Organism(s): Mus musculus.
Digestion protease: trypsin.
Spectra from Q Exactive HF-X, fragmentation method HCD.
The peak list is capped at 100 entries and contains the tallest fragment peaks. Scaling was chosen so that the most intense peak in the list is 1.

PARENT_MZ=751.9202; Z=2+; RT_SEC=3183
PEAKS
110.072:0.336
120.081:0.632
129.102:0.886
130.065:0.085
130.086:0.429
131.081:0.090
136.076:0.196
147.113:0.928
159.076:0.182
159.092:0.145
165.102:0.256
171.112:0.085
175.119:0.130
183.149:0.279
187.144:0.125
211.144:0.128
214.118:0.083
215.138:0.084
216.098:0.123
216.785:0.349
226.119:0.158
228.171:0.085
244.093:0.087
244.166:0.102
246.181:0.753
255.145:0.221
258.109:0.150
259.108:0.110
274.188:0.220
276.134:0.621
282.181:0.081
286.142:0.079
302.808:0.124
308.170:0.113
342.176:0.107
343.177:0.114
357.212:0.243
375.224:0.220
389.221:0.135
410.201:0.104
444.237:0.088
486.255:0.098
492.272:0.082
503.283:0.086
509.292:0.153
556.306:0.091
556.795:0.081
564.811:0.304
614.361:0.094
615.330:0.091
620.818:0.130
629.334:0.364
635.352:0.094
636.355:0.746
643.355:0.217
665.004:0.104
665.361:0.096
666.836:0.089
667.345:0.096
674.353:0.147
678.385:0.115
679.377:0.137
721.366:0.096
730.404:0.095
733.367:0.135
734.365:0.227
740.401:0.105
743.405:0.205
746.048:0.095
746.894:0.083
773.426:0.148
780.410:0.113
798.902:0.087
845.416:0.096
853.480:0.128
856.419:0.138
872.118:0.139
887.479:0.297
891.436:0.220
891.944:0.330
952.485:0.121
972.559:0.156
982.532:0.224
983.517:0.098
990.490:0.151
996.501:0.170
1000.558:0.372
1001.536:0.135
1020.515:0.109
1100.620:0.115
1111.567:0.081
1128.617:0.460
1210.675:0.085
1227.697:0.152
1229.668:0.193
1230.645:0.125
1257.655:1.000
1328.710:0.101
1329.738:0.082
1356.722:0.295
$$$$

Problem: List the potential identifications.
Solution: FQLERVNLQEVK (0.99)

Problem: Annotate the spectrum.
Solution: 147.11 y_1, 246.18 y_2, 375.22 y_3, 503.28 y_4, 730.40 y_6, 1227.70 y_10, 614.36 y_10++, 678.39 y_11++, 276.13 b_2, 389.22 b_3, 674.35 b_5, 773.43 b_6, 887.48 b_7, 444.24 b_7++, 1000.56 b_8, 1128.62 b_9, 564.81 b_9++, 1257.66 b_10, 629.33 b_10++, 1356.72 b_11, 129.10 y_1-H2O, 130.09 y_1-NH3, 228.17 y_2-H2O, 357.21 y_3-H2O, 486.26 y_4-NH3, 1210.68 y_10-NH3, 259.11 b_2-NH3, 492.27 b_8-NH3++, 556.31 b_9-NH3++, 620.82 b_10-NH3++, 972.56 a_8, 1100.62 a_9, 1229.67 a_10, 743.41 precursor-NH3++, 214.12 VN internal, 258.11 QE internal, 120.08 imm F